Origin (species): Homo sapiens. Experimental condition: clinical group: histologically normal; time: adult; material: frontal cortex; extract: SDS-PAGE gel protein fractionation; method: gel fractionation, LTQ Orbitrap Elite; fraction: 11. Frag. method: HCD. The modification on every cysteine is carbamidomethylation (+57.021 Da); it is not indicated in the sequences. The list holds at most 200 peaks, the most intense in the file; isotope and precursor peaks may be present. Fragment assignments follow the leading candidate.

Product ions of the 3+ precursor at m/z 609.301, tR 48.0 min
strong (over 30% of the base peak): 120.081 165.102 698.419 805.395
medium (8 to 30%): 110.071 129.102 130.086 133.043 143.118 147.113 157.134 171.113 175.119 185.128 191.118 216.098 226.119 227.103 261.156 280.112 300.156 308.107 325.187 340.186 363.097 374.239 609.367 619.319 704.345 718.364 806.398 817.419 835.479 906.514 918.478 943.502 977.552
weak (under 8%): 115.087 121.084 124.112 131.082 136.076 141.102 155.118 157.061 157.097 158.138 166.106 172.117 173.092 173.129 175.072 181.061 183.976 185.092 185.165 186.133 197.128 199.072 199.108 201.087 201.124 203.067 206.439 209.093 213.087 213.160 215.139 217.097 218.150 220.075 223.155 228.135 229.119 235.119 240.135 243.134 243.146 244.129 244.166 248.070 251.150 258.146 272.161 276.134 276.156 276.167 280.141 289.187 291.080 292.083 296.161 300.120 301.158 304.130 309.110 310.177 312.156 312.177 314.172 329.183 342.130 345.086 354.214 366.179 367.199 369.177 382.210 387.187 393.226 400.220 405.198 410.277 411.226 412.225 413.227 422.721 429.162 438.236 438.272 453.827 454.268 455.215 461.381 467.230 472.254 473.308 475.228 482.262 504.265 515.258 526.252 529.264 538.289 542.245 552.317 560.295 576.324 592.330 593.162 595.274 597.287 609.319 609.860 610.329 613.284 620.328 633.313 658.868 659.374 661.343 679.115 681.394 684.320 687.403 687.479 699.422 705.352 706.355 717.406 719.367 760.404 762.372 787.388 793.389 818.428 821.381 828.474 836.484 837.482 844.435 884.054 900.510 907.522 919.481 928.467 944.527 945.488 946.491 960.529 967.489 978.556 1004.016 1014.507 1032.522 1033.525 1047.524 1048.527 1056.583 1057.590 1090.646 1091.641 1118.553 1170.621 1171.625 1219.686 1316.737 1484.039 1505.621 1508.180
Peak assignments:
y1 +K: 147.11
y2 +N: 261.16
y2^2+: 131.08
y3 +L: 374.24
y4 +V: 473.31
y6 +PQ: 698.42
y7 +H: 835.48
y8 +A: 906.51
y9 +A: 977.55
y10 +L: 1090.65
y11 +E: 1219.69
y12 +P: 1316.74
y12^2+: 658.87
b2 +FC: 308.11
y1-H2O: 129.10
y1-NH3: 130.09
y2-H2O: 243.15
y2-NH3: 244.13
y6-NH3: 681.39
y9-NH3: 960.53
a2: 280.11
AAH internal: 280.14
ELA-H2O internal: 296.16
SDP internal: 300.12
ELA internal: 314.17
PQV internal: 325.19
PEL internal: 340.19
DPE internal: 342.13
CSD-H2O internal: 345.09
CSD internal: 363.10
LAAH internal: 393.23
PELA internal: 411.23
SDPE internal: 429.16
PQVL internal: 438.27
DPEL internal: 455.22
PELAA internal: 482.26
PQVLN internal: 552.32
PELAAH internal: 619.32
imm(H): 110.07
imm(F): 120.08
imm(C(cam)): 133.04
imm(F) M+1: 121.08
b2 M+1: 309.11
PELA internal M+1: 412.23
PELAAH internal M+1: 620.33
y12^2+ M+1: 659.37
y6 M+1: 699.42
y7 M+1: 836.48
y7 M+2: 837.48
y8 M+1: 907.52
y9 M+1: 978.56
y10 M+1: 1091.64
Putative peptide: FCSDPELAAHPQVLNK
Certainty: confident, 99%
Other possibilities: none found
Formula: C80H124N22O25S
Theoretical neutral mass: 1824.8829 Da
Cleavages seen: 12 of 15
From protein: Neurochondrin (NCDN, Q9UBB6)
Location: 114-129
Precursor neutral mass: 1824.881 Da